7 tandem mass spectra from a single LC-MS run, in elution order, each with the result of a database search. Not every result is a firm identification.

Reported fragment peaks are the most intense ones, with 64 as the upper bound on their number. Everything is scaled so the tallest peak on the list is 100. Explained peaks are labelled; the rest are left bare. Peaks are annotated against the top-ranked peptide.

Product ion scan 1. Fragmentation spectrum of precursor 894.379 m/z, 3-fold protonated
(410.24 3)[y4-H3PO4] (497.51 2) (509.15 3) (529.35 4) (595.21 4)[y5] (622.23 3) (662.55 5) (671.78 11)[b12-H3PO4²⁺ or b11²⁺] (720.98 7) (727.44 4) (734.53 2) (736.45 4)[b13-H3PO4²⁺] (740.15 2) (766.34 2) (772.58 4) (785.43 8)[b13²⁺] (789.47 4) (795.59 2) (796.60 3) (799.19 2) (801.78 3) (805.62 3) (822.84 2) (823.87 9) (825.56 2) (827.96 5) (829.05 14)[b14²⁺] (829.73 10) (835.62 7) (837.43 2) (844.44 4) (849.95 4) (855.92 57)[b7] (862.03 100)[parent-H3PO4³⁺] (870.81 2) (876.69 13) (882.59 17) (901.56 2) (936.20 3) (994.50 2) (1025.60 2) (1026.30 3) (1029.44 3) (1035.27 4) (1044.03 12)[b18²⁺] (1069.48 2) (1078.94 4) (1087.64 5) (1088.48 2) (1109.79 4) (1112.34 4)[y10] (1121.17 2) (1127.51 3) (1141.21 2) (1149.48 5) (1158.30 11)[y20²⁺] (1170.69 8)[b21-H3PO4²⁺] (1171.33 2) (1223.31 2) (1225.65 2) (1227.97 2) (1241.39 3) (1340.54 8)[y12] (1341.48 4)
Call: AQS[Phospho]PS[Phospho]PKRETVVESQSSQSPS[Phospho]PK
Match confidence: 50%
Other contenders: AQS[Phospho]PS[Phospho]PKRETVVESQSSQS[Phospho]PSPK 35%
Protein's organism: Mus musculus

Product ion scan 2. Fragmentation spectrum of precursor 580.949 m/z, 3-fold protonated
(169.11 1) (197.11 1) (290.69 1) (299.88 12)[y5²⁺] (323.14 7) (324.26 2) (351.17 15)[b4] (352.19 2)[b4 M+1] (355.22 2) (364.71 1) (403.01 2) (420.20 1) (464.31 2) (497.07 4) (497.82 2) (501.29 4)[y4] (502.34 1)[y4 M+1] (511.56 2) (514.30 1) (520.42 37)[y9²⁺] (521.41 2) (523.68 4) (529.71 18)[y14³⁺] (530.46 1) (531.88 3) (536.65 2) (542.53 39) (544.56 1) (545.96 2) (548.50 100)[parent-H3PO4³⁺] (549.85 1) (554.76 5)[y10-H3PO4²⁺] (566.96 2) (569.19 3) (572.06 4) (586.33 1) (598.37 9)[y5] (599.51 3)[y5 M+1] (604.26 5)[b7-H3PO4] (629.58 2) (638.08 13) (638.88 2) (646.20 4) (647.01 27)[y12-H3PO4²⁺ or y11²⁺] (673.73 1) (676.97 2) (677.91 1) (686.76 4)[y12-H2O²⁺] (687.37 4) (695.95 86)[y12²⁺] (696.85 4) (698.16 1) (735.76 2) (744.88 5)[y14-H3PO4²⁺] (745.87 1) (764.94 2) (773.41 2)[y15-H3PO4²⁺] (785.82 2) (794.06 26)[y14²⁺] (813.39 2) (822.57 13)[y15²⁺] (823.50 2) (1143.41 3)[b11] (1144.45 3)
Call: PGPVPSS[Phospho]PSQEPPTKR
Match confidence: 90%
Other contenders: PGPVPS[Phospho]SPSQEPPTKR 5%
Cleavages seen: 6 of 15 | Protein's organism: Mus musculus | Cleavage: one end was not made by the enzyme | Order taken from the database: P3-V4, P5-S7, P8-E11, P13-R16

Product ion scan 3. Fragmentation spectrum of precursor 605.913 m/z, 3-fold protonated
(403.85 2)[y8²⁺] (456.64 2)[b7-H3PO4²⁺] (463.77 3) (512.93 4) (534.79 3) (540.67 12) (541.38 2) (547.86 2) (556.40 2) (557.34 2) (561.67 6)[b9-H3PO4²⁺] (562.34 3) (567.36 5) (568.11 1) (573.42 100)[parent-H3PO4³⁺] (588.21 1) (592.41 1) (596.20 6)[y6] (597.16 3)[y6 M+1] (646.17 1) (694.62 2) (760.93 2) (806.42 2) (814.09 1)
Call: S[Phospho]QSRS[Phospho]HS[Phospho]PLPAPPSK
Match confidence: 25%
Other contenders: S[Phospho]QS[Phospho]RSHS[Phospho]PLPAPPSK 25%; SQS[Phospho]RS[Phospho]HS[Phospho]PLPAPPSK 10%; S[Phospho]QS[Phospho]RS[Phospho]HSPLPAPPSK 5%

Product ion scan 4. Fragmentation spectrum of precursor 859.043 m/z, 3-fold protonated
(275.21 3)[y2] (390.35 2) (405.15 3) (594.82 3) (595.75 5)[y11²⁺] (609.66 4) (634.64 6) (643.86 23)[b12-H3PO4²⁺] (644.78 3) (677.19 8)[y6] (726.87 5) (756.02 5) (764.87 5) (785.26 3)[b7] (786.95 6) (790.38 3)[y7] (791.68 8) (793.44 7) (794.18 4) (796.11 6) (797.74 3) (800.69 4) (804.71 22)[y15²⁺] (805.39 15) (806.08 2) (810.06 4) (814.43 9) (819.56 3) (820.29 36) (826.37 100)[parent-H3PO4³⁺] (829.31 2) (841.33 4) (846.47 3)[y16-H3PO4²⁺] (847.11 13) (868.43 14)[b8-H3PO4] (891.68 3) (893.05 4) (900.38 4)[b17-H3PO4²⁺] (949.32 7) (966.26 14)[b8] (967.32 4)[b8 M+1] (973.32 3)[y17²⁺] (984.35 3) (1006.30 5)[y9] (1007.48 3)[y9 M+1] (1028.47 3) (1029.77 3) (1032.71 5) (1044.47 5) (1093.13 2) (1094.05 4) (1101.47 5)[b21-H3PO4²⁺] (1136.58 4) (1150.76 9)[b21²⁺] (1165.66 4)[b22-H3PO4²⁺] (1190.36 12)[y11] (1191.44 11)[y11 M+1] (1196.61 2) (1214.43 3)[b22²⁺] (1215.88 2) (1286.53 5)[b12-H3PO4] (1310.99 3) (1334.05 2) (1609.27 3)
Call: IATQSQRT[Phospho]PPGS[Phospho]PSSELSAEDQK isolated at M+1
Match confidence: 60%
Other contenders: IATQS[Phospho]QRTPPGS[Phospho]PSSELSAEDQK isolated at M+1 20%; IAT[Phospho]QSQRTPPGS[Phospho]PSSELSAEDQK isolated at M+1 15%
Protein's organism: Mus musculus

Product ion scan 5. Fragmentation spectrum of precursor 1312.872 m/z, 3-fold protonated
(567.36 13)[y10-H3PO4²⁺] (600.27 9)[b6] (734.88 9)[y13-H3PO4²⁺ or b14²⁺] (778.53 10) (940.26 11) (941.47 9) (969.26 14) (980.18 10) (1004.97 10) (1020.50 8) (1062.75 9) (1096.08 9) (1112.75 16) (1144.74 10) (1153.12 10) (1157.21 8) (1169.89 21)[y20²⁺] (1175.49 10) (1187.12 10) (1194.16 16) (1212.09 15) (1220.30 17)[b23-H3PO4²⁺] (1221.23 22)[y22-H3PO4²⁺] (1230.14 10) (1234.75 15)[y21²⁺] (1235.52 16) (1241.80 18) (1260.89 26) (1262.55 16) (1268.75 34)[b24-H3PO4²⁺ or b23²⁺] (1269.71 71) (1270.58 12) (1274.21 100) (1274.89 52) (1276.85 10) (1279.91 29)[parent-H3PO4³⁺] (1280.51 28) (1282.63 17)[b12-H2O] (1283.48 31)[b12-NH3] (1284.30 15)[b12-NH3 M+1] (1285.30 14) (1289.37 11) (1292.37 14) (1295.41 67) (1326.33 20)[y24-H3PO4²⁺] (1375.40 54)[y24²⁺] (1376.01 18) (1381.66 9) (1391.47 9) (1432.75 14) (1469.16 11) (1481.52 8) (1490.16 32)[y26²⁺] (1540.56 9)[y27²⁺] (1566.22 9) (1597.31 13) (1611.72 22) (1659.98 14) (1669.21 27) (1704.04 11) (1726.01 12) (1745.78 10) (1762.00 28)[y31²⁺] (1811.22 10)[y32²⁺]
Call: QADVADQQTTELPAENGETENQS[Phospho]PASEEEKEAKS[Phospho]D isolated at M+1
Match confidence: 45%
Other contenders: QADVADQQTTELPAENGETENQS[Phospho]PAS[Phospho]EEEKEAKSD isolated at M+1 25%; QADVADQQTTELPAENGETENQSPAS[Phospho]EEEKEAKS[Phospho]D isolated at M+1 10%

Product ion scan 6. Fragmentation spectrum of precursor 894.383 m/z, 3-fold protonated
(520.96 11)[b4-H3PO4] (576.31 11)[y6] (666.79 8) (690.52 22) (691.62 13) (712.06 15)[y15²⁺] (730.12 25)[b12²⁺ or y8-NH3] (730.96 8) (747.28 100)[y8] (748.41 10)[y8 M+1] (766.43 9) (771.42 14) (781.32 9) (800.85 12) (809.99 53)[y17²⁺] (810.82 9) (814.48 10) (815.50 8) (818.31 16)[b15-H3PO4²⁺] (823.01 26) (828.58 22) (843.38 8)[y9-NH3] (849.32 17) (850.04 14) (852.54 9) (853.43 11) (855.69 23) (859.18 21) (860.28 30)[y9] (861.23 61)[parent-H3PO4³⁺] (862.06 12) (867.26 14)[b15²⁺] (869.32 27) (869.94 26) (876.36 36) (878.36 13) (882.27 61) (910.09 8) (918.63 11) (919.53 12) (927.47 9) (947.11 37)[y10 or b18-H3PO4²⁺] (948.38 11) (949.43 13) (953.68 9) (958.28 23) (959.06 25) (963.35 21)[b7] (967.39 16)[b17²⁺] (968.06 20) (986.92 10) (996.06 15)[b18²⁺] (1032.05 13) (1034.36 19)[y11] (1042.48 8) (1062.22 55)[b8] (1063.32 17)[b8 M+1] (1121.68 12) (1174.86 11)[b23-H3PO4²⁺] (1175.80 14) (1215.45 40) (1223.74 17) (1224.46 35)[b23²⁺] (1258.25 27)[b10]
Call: RQS[Phospho]S[Phospho]PSC[Carbamidomethyl]VPVAETSSSIGNGDGISK isolated at M+1
Match confidence: 60%
Other contenders: RQSS[Phospho]PS[Phospho]C[Carbamidomethyl]VPVAETSSSIGNGDGISK isolated at M+1 25%; RQS[Phospho]SPS[Phospho]C[Carbamidomethyl]VPVAETSSSIGNGDGISK isolated at M+1 5%
Protein's organism: Mus musculus

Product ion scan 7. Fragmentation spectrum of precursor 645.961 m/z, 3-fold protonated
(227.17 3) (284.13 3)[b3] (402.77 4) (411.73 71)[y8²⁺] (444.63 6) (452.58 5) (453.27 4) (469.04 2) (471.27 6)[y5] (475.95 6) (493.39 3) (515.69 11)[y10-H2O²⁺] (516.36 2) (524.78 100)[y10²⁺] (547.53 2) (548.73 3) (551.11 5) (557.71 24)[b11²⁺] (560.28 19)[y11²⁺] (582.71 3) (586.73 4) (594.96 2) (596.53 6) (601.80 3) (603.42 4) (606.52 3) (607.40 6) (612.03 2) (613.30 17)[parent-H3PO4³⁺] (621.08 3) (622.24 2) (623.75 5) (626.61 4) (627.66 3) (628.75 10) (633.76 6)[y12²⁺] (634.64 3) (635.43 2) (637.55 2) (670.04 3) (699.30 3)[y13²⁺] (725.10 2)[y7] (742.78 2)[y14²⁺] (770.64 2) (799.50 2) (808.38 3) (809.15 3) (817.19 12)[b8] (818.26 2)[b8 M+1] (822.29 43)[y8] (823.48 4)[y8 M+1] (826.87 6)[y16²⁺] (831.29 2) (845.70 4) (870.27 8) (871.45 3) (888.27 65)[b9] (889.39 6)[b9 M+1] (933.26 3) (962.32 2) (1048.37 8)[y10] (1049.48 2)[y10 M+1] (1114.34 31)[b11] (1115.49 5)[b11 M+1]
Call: SPVPASMFAPEPSS[Phospho]PGAAR
Match confidence: 80%
Other contenders: SPVPASMFAPEPS[Phospho]SPGAAR 15%
Protein's organism: Mus musculus

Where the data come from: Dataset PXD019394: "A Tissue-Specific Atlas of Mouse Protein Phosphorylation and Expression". Sample organism: Mus musculus. Sample conditions: run type: fraction series; material: testis; extract: phosphopeptides, SCX-IMAC enrichment; fraction: 5. enzyme=trypsin. MS instrument: LTQ Orbitrap | fragmentation: CID. Fragment tolerance: 0.5 m/z.